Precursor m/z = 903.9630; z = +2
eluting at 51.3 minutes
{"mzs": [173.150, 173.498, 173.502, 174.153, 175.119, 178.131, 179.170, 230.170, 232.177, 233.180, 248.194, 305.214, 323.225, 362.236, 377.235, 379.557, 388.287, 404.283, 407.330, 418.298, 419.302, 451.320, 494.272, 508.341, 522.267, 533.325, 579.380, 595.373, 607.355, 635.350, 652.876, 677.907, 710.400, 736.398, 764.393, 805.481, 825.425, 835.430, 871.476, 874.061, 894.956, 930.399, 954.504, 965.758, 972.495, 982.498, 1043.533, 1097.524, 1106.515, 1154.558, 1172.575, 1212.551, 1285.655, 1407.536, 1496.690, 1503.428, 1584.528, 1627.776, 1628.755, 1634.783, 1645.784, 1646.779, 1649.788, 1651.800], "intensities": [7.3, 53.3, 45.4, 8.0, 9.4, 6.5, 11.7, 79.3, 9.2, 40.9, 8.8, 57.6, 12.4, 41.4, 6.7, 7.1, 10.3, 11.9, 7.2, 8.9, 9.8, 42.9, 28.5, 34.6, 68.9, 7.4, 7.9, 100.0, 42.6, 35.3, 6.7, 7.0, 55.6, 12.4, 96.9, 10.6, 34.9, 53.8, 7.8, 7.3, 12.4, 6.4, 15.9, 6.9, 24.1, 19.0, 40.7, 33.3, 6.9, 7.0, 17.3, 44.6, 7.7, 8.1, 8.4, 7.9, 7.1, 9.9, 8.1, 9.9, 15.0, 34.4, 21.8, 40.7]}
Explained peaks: {"whole tag": 305.214, "b1": 362.236, "y1": 451.320, "a2": 494.272, "y2": 508.341, "b2": 522.267, "y3": 595.373, "a3": 607.355, "b3": 635.350, "y4": 710.400, "a4": 736.398, "b4": 764.393, "y5": 825.425, "b5": 835.430, "precursor-H2O(2+)": 894.956, "a6": 954.504, "y6": 972.495, "b6": 982.498, "y7": 1043.533, "b7": 1097.524, "y8-H2O": 1154.558, "y8": 1172.575, "b8": 1212.551, "y9": 1285.655}
Match: [TMTpro]-GC[Carbamidomethyl]IEAFDDSGK[TMTpro] [0.99]
Modified residues: a TMTpro tag on the N-terminus, carbamidomethylation on C2 and a TMTpro tag on K11 | Molecular formula: C65[13C]14H125N15[15N]4O26S | Precursor mass error: -0.0 ppm | Intensity explained: 61% | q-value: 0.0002 | Organism: Rattus norvegicus

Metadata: Organism: Rattus norvegicus. Protease used: trypsin. Setup: Orbitrap Fusion, HCD.